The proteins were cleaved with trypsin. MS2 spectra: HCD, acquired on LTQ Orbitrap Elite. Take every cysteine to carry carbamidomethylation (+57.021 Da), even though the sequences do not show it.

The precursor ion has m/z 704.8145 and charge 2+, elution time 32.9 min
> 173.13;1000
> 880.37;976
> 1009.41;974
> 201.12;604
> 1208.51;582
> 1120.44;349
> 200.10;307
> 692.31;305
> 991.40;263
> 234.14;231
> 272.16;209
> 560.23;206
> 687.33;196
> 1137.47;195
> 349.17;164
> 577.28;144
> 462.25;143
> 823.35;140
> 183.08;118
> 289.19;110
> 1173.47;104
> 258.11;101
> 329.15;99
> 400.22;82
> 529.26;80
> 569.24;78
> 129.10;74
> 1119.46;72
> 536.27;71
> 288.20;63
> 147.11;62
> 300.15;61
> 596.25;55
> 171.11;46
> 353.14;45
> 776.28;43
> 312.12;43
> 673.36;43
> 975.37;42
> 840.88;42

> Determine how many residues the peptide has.
13 residues long.

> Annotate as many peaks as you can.
147.11 = y1+ +K, 234.14 = y2+ +S, 349.17 = y3+ +D, 462.25 = y4+ +L, 577.28 = y5+ +D, 692.31 = y6+ +D, 823.35 = y7+ +M, 880.37 = y8+ +G, 1009.41 = y9+ +E, 1137.47 = y10+ +Q, 569.24 = y10++, 1208.51 = y11+ +A, 201.12 = b2+ +SL, 272.16 = b3+ +A, 400.22 = b4+ +Q, 529.26 = b5+ +E, 129.10 = y1-H2O+, 991.40 = y9-H2O+, 1119.46 = y10-H2O+, 1120.44 = y10-NH3+, 560.23 = y10-H2O++, 596.25 = y11-NH3++, 173.13 = a2+, 200.10 = AQ internal, 258.11 = QE internal, 329.15 = AQE internal

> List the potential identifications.
SLAQEGMDDLDSK
Estimated confidence: 0.99

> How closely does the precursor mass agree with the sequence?
Theoretical m/z 704.8167; mass error -3.1 ppm.

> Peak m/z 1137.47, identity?
m/z 1137.47 is assigned as y10+, that is, the last 10 residues (QEGMDDLDSK), charge 1+.

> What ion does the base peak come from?
Peak m/z 173.13 -> a2+: the first 2 residues (SL), charge 1+, minus CO.